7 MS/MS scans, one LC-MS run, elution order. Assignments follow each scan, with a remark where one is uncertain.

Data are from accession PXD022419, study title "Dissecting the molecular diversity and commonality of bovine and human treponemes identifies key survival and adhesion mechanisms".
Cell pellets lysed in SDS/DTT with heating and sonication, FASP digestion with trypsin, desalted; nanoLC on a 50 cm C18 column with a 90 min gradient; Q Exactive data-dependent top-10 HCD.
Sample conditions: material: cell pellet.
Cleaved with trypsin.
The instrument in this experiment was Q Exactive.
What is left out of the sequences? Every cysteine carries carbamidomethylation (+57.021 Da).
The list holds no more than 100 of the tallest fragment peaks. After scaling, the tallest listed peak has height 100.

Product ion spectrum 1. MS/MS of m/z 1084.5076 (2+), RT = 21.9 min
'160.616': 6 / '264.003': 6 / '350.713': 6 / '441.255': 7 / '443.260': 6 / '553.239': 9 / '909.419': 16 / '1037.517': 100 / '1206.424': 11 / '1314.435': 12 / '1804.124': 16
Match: not identified

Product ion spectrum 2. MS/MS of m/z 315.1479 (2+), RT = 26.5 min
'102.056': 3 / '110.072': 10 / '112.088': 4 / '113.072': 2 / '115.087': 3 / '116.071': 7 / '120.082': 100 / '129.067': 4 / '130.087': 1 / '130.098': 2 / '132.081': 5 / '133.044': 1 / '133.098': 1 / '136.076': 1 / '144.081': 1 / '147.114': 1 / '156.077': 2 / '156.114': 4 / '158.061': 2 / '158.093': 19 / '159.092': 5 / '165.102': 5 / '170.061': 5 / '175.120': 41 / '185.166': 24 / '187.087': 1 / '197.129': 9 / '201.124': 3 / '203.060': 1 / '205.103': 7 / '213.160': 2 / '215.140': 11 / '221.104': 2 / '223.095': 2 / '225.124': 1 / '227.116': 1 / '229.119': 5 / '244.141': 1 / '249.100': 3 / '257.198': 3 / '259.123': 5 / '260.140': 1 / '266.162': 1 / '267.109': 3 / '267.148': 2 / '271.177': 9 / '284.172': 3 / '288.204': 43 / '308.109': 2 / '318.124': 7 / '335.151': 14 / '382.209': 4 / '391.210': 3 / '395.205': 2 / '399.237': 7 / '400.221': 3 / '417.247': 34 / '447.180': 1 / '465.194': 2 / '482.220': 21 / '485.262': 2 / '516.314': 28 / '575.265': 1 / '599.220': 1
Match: no reliable match

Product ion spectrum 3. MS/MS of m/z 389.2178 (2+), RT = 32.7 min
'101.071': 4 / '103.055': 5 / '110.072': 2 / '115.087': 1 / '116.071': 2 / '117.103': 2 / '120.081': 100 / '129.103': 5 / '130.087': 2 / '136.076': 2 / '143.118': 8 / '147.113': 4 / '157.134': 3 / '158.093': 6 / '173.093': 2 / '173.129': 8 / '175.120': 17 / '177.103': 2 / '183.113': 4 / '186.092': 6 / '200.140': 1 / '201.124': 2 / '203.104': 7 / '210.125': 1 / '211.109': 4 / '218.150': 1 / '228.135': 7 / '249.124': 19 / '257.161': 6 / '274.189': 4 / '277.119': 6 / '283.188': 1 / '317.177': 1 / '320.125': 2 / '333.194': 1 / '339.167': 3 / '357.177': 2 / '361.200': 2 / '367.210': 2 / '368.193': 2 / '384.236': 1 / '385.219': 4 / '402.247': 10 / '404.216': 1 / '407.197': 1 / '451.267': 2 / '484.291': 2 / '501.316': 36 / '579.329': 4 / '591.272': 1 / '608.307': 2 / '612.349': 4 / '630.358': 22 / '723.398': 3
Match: no peptide assigned

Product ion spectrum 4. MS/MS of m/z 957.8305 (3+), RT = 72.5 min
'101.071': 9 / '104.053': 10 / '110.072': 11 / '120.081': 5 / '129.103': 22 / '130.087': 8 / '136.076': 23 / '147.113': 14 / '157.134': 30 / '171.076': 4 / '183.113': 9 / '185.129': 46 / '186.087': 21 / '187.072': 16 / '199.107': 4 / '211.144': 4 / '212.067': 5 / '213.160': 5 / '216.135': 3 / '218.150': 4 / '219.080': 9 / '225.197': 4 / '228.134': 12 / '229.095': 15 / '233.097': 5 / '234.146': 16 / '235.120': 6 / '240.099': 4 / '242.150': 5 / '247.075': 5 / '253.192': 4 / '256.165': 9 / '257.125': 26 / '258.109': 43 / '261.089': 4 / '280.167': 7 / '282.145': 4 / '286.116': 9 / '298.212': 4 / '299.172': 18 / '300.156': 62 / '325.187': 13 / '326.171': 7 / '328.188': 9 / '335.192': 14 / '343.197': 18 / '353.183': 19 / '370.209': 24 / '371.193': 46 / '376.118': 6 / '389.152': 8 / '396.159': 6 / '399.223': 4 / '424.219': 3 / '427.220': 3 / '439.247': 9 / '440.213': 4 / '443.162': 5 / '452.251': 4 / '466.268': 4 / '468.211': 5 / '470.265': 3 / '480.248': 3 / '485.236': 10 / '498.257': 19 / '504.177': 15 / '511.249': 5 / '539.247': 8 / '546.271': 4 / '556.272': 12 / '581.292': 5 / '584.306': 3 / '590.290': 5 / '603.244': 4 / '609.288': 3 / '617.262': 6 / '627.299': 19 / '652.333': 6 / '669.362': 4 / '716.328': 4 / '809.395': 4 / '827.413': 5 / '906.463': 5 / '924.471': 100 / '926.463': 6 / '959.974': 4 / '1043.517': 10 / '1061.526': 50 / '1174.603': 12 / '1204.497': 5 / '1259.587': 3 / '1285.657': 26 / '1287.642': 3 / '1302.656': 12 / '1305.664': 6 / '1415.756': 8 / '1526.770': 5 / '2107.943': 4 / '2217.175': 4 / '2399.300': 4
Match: none found
A peptide near this m/z would explain some peaks: IADALNAALVDMEQIQIHPTVEYTSK/3 at m/z 957.50, with y1 at 147.113 | b2 at 185.129 | y2 at 234.146 | b3 at 300.156 | y3 at 335.192 | b4 at 371.193 | y4 at 498.257 | y5 at 627.299 | y7 at 827.413 | y8 at 924.471 | y9 at 1061.526 | y10 at 1174.603 | y12 at 1415.756

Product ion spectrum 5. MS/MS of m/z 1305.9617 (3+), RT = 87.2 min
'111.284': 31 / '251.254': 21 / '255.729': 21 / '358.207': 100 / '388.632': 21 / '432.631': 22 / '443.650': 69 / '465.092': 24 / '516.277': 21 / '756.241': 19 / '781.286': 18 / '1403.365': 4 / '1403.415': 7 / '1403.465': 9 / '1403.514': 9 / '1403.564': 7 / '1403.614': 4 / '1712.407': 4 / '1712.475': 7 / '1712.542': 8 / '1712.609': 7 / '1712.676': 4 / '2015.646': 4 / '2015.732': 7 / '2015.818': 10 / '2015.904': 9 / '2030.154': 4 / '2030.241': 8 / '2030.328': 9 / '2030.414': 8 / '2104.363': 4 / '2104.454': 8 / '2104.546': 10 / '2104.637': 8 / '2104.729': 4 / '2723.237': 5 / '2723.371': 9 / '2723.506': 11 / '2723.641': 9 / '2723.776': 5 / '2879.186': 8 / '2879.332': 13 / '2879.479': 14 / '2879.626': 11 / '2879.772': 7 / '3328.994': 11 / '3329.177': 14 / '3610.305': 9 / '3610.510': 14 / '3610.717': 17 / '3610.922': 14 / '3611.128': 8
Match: no confident match

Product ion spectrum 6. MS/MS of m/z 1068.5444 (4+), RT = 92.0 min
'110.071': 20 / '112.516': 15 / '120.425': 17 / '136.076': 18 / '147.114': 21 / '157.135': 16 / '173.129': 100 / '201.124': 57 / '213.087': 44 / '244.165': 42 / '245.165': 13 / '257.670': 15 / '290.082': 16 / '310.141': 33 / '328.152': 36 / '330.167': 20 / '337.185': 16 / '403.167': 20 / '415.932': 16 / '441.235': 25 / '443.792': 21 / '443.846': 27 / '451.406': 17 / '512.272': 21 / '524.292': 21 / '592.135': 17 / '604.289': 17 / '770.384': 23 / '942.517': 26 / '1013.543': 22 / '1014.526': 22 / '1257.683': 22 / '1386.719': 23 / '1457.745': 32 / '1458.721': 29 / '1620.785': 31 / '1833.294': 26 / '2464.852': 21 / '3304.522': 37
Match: SIETVCELNPNGLAIGGLSVGEPTELYAEMLAFTAEHLPK (probable, 90%)
What each peak is: y1 +K at 147.114 | y2 +P at 244.165 | y8 at 942.517 | y9 +A at 1013.543 | y11 +ML at 1257.683 | y12 +E at 1386.719 | y13 +A at 1457.745 | y14 +Y at 1620.785 | b2 +SI at 201.124 | b3 +E at 330.167 | b5-H2O at 512.272 | a2 at 173.129 | internal CE at 290.082 | internal EPT-H2O at 310.141 | internal EPT at 328.152 | internal CEL at 403.167 | internal PTEL at 441.235 | immonium H at 110.071 | immonium Y at 136.076

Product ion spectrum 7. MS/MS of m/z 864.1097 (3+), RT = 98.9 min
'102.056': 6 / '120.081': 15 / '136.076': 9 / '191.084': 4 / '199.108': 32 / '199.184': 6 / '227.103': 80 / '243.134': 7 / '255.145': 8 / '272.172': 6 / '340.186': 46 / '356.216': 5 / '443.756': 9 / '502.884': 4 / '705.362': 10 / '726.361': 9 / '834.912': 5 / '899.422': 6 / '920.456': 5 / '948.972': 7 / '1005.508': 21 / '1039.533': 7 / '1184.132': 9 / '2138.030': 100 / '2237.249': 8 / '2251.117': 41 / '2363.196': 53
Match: unassigned